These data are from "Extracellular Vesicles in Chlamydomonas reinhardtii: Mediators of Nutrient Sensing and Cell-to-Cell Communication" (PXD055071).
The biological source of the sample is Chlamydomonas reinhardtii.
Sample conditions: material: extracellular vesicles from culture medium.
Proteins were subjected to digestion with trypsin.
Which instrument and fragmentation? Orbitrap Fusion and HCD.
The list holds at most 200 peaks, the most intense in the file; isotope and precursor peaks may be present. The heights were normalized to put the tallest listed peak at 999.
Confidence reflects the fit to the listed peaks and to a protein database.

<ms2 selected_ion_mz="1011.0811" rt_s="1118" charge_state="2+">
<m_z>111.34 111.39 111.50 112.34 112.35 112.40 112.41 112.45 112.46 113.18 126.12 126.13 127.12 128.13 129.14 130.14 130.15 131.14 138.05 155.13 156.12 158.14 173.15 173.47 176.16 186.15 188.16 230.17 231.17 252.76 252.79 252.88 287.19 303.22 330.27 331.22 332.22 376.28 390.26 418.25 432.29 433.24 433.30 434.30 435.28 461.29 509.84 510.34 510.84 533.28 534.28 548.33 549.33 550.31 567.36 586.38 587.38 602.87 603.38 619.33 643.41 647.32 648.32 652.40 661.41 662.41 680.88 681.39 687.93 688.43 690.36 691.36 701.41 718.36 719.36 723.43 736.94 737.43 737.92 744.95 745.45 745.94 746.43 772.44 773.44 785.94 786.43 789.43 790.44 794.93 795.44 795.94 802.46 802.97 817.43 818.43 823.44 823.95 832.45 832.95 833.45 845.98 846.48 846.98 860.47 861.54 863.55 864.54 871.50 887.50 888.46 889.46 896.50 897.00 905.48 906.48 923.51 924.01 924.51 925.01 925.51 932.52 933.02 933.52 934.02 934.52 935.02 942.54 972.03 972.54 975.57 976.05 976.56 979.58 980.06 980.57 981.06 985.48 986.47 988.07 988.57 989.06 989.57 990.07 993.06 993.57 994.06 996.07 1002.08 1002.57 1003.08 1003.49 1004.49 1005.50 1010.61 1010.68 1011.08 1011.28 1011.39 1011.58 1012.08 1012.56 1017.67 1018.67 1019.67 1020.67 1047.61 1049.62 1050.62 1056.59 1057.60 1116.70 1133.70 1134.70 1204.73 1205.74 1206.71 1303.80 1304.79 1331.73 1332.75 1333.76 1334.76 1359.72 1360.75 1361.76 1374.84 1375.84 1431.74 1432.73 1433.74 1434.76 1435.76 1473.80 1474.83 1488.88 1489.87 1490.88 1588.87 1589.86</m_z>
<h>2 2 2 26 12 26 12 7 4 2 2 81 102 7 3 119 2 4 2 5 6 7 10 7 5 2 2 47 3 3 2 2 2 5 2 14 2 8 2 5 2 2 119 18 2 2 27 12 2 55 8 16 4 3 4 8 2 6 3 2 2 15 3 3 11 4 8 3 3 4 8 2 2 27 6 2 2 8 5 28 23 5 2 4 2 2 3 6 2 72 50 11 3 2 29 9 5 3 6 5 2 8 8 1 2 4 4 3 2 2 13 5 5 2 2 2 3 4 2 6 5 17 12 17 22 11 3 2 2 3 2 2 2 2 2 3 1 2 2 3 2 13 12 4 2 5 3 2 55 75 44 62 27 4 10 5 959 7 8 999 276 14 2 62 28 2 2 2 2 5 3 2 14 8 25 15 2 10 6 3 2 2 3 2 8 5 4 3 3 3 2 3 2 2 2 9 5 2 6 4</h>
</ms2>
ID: (tmt)-TSDNAVADK(tmt)IDGK(tmt)
ID confidence: 0.99
PTMs: a TMT 6/10/11-plex tag on the N-terminus, a TMT 6/10/11-plex tag on K9 and a TMT 6/10/11-plex tag on K13
Bond coverage: 12 of 12
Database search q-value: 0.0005
Source protein: Flagellar associated protein (CHLRE_02g081050v5, A0A2K3E0J7)
Assignments: y1 376.28, y2 433.30, y3 548.33, y4 661.41, y5 1018.67, y6 1133.70, y6^2 567.36, y7 1204.73, y7^2 602.87, y8 1303.80, y8^2 652.40, y9 1374.84, y9^2 687.93, y10 1488.88, y10^2 744.95, y11^2 802.46, y12^2 845.98, b1 331.22, b2 418.25, b3 533.28, b4 647.32, b5 718.36, b6 817.43, b7 888.46, b8 1003.49, b9 1360.75, b9^2 680.88, b10^2 737.43, b11 1588.87, b11^2 794.93, b12^2 823.44, y4-H2O 643.41, b8-H2O 985.48, b8-NH3 986.47, b11-NH3^2 786.43, a1 303.22, a2 390.26, a4 619.33, a5 690.36, a6 789.43, a7 860.47, a9 1332.75, parent-H2O^2 1002.08, parent-NH3^2 1002.57, parent^2 1011.08, int(DK(tmt)I) 586.38, tag ion 230.17, reporter 126.12, reporter 126.13, reporter 127.12, reporter 128.13, reporter 129.14, reporter 130.14, reporter 131.14, tag ion iso1 231.17, b1 iso1 332.22, y2 iso1 434.30, b3 iso1 534.28, y3 iso1 549.33, int(DK(tmt)I) iso1 587.38, y4 iso1 662.41, y9^2 iso1 688.43, a5 iso1 691.36, b5 iso1 719.36, b10^2 iso1 737.92, y10^2 iso1 745.45, y10^2 iso2 745.94, a6 iso1 790.44, b11^2 iso1 795.44, b11^2 iso2 795.94, b6 iso1 818.43, y12^2 iso1 846.48, y12^2 iso2 846.98, b7 iso1 889.46, parent-NH3^2 iso1 1003.08, b8 iso1 1004.49, b8 iso2 1005.50, parent^2 iso1 1011.58, parent^2 iso2 1012.08, y5 iso1 1019.67, y5 iso2 1020.67, y6 iso1 1134.70, y7 iso1 1205.74, y8 iso1 1304.79, a9 iso1 1333.76, a9 iso2 1334.76, y9 iso1 1375.84, b11 iso1 1589.86